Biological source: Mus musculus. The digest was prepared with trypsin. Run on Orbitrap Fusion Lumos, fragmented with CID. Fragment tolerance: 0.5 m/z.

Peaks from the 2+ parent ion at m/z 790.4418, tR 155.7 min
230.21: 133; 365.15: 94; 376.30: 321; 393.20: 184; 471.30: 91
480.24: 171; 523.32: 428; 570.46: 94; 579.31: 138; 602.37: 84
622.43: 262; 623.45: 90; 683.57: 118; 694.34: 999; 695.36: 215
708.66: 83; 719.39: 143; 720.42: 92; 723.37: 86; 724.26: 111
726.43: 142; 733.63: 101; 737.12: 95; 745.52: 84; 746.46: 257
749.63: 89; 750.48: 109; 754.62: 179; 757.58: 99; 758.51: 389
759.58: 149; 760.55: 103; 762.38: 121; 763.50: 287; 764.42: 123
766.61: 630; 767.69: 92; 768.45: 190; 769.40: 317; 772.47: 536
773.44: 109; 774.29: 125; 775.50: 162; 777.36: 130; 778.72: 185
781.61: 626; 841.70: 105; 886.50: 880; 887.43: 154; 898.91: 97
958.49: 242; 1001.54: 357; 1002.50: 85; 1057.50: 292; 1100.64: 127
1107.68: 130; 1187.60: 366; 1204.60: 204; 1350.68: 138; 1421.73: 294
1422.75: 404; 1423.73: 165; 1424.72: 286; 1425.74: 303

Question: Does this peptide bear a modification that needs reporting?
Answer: Yes, the peptide has a TMT 6/10/11-plex tag on the N-terminus and a TMT 6/10/11-plex tag on K9.

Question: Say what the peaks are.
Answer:
m/z 365.15: a1
m/z 376.30: y1
m/z 393.20: b1
m/z 480.24: b2
m/z 523.32: y2
m/z 579.31: b3
m/z 622.43: y3
m/z 623.45: y3 13C
m/z 694.34: b4
m/z 695.36: b4 13C
m/z 768.45: y4-NH3
m/z 777.36: b5-H2O
m/z 781.61: precursor-H2O(2+)
m/z 886.50: y5
m/z 887.43: y5 13C
m/z 958.49: b6
m/z 1001.54: y6
m/z 1002.50: y6 13C
m/z 1057.50: b7
m/z 1100.64: y7
m/z 1187.60: y8
m/z 1204.60: b8

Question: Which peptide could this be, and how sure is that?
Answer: (+229.16)-YSVDTYVFK(+229.16) (99%)

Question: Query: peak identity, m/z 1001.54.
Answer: The peak at m/z 1001.54 comes from y6, that is, the last 6 residues (DTYVFK), charge 1+.

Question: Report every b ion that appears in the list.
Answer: b1, b2, b3, b4, b6, b7 and b8.

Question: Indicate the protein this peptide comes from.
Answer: Ubiquitin-conjugating enzyme E2 variant 3 (Uevld, Q3U1V6), residues 37 to 45.

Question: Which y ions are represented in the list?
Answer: y1, y2, y3, y5, y6, y7 and y8.